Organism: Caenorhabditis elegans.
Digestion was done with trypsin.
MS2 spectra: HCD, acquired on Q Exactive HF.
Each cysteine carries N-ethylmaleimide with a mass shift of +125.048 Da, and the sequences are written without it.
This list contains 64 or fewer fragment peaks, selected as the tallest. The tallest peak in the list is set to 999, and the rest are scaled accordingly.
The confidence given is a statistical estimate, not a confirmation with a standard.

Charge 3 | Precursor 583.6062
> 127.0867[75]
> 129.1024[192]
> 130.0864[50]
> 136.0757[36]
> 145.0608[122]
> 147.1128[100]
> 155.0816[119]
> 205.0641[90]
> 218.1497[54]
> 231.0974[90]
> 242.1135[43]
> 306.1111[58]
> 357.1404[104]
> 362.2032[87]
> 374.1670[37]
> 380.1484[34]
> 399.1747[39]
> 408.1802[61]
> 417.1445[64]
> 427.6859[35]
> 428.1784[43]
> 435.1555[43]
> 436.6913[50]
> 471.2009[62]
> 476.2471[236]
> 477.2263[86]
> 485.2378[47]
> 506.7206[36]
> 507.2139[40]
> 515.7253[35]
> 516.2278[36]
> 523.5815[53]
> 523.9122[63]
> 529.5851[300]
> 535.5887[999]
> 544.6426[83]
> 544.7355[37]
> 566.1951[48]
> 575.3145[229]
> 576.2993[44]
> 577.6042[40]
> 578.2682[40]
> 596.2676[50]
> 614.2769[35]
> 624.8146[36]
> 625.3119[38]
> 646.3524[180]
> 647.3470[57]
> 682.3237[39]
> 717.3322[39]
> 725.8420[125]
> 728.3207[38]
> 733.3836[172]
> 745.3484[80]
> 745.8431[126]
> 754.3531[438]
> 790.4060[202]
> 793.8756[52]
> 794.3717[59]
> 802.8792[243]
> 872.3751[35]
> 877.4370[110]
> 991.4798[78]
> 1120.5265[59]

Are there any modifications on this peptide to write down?
No, none to report.

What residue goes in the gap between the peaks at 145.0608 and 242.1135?
The match is proline (P): gap 97.0527, residue mass 97.0528.

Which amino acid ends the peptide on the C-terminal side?
It is lysine (K).

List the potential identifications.
GSPGSDKENSGSAVNGSAK - 0.99

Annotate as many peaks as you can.
535.5887 is y_17^3+, 754.3531 is y_16^2+, 802.8792 is y_17^2+, 476.2471 is y_5, 575.3145 is y_6, 790.4060 is y_9, 129.1024 is y_1-18, 646.3524 is y_7, 733.3836 is y_8, 745.8431 is y_16-17^2+, 725.8420 is y_15^2+, 145.0608 is b_2, 155.0816 is internal PG, 877.4370 is y_10, 357.1404 is internal PGSD, 147.1128 is y_1, 362.2032 is y_4, 745.3484 is y_16-18^2+, 991.4798 is y_11, 127.0867 is internal PG-28, 471.2009 is b_10-18^2+, 794.3717 is y_17-17^2+, 1120.5265 is y_12, 218.1497 is y_2, 793.8756 is y_17-18^2+, 130.0864 is y_1-17, 436.6913 is b_9^2+, 485.2378 is internal PGSDK, 242.1135 is b_3, 428.1784 is b_9-17^2+, 577.6042 is precursor-18^3+, 682.3237 is y_14^2+, 717.3322 is y_15-17^2+, 625.3119 is y_13^2+ 13C, 624.8146 is y_13^2+, 614.2769 is internal PGSDKE, 427.6859 is b_9-18^2+, 872.3751 is b_9